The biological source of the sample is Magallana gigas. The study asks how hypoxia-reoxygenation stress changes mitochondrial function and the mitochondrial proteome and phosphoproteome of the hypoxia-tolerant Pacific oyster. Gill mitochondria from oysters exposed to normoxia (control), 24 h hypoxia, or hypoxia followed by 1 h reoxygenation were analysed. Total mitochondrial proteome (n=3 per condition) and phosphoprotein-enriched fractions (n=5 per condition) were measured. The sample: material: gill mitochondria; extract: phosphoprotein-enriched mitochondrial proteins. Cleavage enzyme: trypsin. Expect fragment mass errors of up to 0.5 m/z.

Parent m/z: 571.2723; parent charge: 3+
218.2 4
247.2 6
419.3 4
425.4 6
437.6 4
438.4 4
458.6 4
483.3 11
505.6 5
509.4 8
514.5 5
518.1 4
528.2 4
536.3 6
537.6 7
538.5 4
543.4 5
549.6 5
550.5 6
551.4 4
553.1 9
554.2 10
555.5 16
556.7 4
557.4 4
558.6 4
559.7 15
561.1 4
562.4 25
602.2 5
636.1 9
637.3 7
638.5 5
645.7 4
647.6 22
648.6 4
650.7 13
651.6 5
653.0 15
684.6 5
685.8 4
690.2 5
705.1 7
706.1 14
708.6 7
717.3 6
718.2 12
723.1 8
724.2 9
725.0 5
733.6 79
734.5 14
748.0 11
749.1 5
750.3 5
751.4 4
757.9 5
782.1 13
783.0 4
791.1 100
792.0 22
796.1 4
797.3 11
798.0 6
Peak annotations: 218.2 y2 +AK, 718.2 y6, 509.4 y9++ +TVV, 647.6 y11++ +YL, 733.6 y13++ +GD, 791.1 y14++ +D, 247.2 b2 +MD, 748.0 b13++, 782.1 y14-H2O++, 554.2 a5
Likeliest peptide: MDGDYLTVVHSFEAK [0.99]
Mass error: +1.6 ppm; Share of listed intensity explained: 41%; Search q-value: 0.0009